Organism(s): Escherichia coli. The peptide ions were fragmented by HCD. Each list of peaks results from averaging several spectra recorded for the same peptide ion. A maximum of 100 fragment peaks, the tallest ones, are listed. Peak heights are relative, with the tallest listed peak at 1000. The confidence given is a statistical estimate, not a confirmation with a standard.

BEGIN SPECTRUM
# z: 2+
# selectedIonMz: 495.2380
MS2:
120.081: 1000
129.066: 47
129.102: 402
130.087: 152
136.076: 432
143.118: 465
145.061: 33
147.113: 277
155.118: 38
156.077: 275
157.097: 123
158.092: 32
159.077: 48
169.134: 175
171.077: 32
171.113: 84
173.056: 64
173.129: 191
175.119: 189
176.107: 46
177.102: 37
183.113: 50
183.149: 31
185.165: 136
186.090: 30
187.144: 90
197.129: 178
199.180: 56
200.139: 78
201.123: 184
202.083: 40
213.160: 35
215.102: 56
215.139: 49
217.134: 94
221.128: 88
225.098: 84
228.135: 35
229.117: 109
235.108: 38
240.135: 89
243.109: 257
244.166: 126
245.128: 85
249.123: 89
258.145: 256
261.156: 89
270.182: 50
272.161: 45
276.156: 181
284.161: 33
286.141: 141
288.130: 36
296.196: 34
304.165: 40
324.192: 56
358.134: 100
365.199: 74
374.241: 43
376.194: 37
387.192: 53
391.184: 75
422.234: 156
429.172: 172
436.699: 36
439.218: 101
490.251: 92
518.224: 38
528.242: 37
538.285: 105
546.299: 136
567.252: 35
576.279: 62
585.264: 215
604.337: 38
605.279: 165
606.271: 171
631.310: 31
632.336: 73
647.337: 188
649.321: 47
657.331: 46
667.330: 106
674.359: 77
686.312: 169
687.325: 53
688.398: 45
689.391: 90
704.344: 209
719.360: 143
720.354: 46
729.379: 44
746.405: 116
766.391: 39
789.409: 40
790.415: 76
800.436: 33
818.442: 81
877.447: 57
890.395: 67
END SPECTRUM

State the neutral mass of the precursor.
Evaluating 2 × (m/z − 1.00728) gives 988.461 Da.

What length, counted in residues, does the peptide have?
It contains 10 residues.

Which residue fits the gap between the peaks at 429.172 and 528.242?
They sit 99.070 apart, and that matches valine (V) (residue mass 99.068).

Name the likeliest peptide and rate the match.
{"VGFTGVADSH": "99%"}

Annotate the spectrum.
| m/z | ion |
|---|---|
| 120.081 | imm F |
| 129.102 | a2 |
| 156.077 | y1 |
| 157.097 | b2 |
| 225.098 | y2-H2O |
| 228.135 | internal-GVA |
| 240.135 | internal-TGV-H2O |
| 243.109 | y2 |
| 258.145 | internal-TGV |
| 286.141 | internal-VAD |
| 304.165 | b3 |
| 358.134 | y3 |
| 429.172 | y4 |
| 436.699 | y9-H2O 2+ |
| 528.242 | y5 |
| 567.252 | y6-H2O |
| 585.264 | y6 |
| 604.337 | a7 |
| 632.336 | b7 |
| 686.312 | y7 |
| 687.325 | y7 M+1 |
| 890.395 | y9 |

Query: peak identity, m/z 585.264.
Ion: y6. m/z: 585.264. Corresponds to the last 6 residues (GVADSH), charge 1+.

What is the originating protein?
Protein FimF (fimF, P08189), residues 87 to 96.

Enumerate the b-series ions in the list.
b2, b3 and b7.

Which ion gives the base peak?
m/z 120.081: imm F, the immonium ion of phenylalanine.